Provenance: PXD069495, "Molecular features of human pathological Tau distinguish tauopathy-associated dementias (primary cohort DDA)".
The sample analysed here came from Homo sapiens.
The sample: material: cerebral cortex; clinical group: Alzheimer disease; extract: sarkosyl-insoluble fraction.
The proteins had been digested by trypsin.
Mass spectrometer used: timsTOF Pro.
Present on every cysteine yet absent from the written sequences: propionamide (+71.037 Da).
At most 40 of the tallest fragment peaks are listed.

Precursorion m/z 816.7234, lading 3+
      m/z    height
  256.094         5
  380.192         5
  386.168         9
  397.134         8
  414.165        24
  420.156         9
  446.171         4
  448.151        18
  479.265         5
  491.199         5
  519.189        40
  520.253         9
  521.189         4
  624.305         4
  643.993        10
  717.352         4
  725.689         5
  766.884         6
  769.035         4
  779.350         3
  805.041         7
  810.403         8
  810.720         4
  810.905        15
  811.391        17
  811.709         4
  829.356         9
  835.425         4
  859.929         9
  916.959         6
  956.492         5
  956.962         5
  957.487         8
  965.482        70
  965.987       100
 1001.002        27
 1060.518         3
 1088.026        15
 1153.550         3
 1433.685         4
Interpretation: SGECAPNVSVSVSTSHTTISGGGSR
Probability correct: 90%
Molecular formula: C97H162N32O40S; Matched intensity: 76%; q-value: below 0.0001; Taxon: Homo sapiens; Precursor neutral mass: 2447.148 Da; Termini: one end was not made by the enzyme; Residues the ladder does not order: S1-E3, S11-V12, S13-H16, T17-I19, S20-R25
Peaks accounted for: 256.094 (b3-H2O), 420.156 (a4), 448.151 (b4), 519.189 (b5), 520.253 (y6), 624.305 (y13²⁺), 717.352 (y15²⁺), 725.689 (y22³⁺), 766.884 (y16²⁺), 810.403 (y17²⁺), 810.720 (parent-H2O³⁺), 810.905 (y17²⁺+i), 829.356 (b8), 835.425 (y9), 859.929 (y18²⁺), 916.959 (y19²⁺), 956.492 (y20-H2O²⁺), 956.962 (y20-NH3²⁺), 965.482 (y20²⁺), 965.987 (y20²⁺+i), 1001.002 (y21²⁺), 1088.026 (y22²⁺), 1433.685 (y15)